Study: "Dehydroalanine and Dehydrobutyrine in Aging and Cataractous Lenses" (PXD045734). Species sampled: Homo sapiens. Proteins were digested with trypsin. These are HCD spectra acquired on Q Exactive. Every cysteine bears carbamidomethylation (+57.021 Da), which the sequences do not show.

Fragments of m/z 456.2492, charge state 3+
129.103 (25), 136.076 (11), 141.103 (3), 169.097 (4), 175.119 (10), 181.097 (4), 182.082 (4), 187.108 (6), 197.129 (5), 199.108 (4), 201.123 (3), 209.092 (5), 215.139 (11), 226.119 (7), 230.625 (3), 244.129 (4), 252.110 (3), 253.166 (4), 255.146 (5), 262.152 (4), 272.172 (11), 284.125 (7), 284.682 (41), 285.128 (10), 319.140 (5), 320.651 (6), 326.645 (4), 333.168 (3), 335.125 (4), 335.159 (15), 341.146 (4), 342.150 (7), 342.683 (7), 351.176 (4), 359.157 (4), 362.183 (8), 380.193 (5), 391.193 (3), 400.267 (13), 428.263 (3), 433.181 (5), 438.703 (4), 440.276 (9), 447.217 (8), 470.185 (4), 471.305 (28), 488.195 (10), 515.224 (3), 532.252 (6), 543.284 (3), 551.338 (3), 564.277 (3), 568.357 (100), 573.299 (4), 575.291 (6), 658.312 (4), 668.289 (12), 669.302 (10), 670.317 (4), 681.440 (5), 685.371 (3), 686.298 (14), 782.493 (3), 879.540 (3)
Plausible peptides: {"DKDEPTLPAKPR": "99%"}
Precursor mass error: +0.4 ppm; Bond coverage: 10 of 11; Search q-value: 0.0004; Protein's organism: Homo sapiens; Residues the ladder does not order: D1-K2
Explained peaks: PA-CO internal (141.103), PA internal (169.097), y1 (175.119), PT-H2O internal (181.097), TL-H2O internal (197.129), PT internal (199.108), TL internal (215.139), b2-H2O (226.119), b2 (244.129), y2-NH3 (255.146), y2 (272.172), b5-H2O(2+) (284.125), y5(2+) (284.682), b3-H2O (341.146), b3 (359.157), b7-H2O(2+) (391.193), y3 (400.267), y8(2+) (440.276), b4-H2O (470.185), y4 (471.305), b4 (488.195), y5 (568.357), b6-H2O (668.289), y6 (681.440), b6 (686.298), y7 (782.493), y8 (879.540)